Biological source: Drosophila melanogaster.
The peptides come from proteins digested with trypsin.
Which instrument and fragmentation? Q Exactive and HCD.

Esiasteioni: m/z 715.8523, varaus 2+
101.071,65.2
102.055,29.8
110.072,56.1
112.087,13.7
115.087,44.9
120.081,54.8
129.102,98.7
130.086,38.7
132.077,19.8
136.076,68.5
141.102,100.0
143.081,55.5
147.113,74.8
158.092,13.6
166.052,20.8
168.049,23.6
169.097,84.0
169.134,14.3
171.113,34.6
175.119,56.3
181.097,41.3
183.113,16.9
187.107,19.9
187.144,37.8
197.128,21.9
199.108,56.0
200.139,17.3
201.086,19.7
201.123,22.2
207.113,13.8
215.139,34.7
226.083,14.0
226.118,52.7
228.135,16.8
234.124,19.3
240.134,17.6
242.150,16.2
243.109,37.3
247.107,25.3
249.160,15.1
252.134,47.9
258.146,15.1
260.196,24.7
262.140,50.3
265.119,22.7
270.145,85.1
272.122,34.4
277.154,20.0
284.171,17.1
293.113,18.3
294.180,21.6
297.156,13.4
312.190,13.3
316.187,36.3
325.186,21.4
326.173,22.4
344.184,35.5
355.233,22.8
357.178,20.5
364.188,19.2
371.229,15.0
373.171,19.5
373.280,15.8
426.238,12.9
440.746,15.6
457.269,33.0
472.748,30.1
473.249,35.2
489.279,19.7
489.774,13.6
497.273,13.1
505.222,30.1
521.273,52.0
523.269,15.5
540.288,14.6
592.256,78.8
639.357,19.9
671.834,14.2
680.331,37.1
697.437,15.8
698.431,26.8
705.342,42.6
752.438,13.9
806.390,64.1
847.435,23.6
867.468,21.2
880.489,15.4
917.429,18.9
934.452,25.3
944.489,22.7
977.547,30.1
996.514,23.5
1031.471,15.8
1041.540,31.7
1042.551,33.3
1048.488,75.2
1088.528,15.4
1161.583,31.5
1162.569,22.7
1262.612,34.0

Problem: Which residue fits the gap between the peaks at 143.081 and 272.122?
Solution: The spacing comes out at 129.041. That corresponds to glutamate (E), residue mass 129.043.

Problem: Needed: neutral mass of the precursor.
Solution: 1429.690 Da, calculated as (m/z − 1.00728) × 2.

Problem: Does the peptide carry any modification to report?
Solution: No modifications to list.

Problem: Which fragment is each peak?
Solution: 147.113 -> y1; 284.171 -> y2; 540.288 -> y4; 639.357 -> y5; 752.438 -> y6; 867.468 -> y7; 996.514 -> y8; 680.331 -> y11^2; 143.081 -> b2; 272.122 -> b3; 129.102 -> y1-18; 130.086 -> y1-17; 115.087 -> a2; 101.071 -> immonium Q; 102.055 -> immonium E; 110.072 -> immonium H; 136.076 -> immonium Y

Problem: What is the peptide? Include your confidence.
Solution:
#1 AAEYEDLVQQHK (confidence 99%)

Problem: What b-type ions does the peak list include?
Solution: b2 and b3.

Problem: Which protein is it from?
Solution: Rho-associated protein kinase (Rok, Q9U779), residues 970 to 981.

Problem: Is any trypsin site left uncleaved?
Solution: No missed sites.

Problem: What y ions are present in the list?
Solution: y1, y2, y4, y5, y6, y7, y8 and y11.